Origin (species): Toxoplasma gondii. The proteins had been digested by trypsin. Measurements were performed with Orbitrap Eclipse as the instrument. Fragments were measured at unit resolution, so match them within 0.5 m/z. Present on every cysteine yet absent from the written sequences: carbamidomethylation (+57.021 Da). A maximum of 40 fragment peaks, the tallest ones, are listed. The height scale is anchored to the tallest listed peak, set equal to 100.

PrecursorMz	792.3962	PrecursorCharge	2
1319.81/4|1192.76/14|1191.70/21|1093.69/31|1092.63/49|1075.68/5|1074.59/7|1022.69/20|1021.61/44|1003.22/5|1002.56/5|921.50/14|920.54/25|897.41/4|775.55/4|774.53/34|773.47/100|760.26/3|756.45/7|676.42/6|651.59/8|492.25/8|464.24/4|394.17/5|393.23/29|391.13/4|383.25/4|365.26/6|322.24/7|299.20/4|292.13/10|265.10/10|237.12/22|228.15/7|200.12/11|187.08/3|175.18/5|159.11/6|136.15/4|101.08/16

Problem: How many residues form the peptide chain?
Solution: 13 residues.

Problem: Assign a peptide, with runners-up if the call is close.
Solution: TYQVATFPPQEFR
Posterior probability: 99%

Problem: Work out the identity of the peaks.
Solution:
  136.15 Y immonium
  175.18 y_1
  237.12 a_2
  265.10 b_2
  322.24 y_2
  365.26 a_3
  393.23 b_3
  394.17 b_3 isotope
  464.24 a_4
  492.25 b_4
  651.59 y_11-H2O^2
  676.42 y_5
  756.45 y_6-NH3
  773.47 y_6
  774.53 y_6 isotope
  920.54 y_7
  921.50 y_7 isotope
  1021.61 y_8
  1022.69 y_8 isotope
  1074.59 y_9-H2O
  1092.63 y_9
  1093.69 y_9 isotope
  1191.70 y_10
  1192.76 y_10 isotope
  1319.81 y_11

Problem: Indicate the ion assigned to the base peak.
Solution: Identity of m/z 773.47: y_6 - the last 6 residues (PPQEFR), charge 1+.

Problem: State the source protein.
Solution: Uncharacterized protein (TGME49_266630, A0A125YLZ6), residues 186 to 198.

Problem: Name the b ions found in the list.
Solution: b2, b3 and b4.

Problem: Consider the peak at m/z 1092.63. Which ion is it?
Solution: m/z 1092.63: y_9, the last 9 residues (ATFPPQEFR), charge 1+.